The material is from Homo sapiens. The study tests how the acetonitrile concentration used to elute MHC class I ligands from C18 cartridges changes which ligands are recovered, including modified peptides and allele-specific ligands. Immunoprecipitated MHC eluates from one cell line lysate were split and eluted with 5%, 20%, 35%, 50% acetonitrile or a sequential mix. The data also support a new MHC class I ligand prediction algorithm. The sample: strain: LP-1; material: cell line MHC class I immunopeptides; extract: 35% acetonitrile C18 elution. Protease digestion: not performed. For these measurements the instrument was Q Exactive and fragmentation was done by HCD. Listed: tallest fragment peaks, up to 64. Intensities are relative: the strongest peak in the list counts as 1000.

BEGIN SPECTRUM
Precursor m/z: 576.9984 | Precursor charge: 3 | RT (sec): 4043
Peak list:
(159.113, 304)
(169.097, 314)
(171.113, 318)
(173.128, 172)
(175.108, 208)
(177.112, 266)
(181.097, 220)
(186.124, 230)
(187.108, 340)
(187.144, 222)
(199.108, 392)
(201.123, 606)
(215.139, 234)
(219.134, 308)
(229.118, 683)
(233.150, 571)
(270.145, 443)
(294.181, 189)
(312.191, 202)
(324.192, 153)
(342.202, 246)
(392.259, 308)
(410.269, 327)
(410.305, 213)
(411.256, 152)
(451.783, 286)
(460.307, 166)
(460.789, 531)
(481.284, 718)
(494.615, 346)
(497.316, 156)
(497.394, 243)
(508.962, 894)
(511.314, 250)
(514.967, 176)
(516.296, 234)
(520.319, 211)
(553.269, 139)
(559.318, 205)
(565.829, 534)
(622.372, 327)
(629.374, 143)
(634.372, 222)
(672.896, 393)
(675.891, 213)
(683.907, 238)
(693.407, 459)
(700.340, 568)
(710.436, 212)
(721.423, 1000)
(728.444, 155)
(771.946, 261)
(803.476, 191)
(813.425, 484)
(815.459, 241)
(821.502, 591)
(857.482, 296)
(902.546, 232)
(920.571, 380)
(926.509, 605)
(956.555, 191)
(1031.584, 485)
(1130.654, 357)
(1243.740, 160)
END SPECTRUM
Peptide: VSTPTLVEVSRSLGKVG (confidence 99%)
Modifications: none
Elemental formula: C75H133N21O25
Explained intensity: 37%
Cleavages seen: 10 of 16
Source protein: Albumin (ALB, P02769)
Residues: 441-457
Precursor neutral mass: 1727.973 Da
Stretches of unproven order: S10-K15, V16-G17
Assigned peaks: 159.11 is a2; 169.10 is b2-18; 175.11 is y2; 187.11 is b2; 270.15 is b3-18; 294.18 is int(PTL-18); 312.19 is int(PTL); 324.19 is int(LVE-18); 342.20 is int(LVE); 481.28 is y14^3; 514.97 is y15^3; 516.30 is y10^2; 565.83 is y11^2; 622.37 is y12^2; 672.90 is y13^2; 721.42 is y14^2; 771.95 is y15^2; 803.48 is y8; 815.46 is y16^2; 902.55 is y9; 1031.58 is y10; 1130.65 is y11; 1243.74 is y12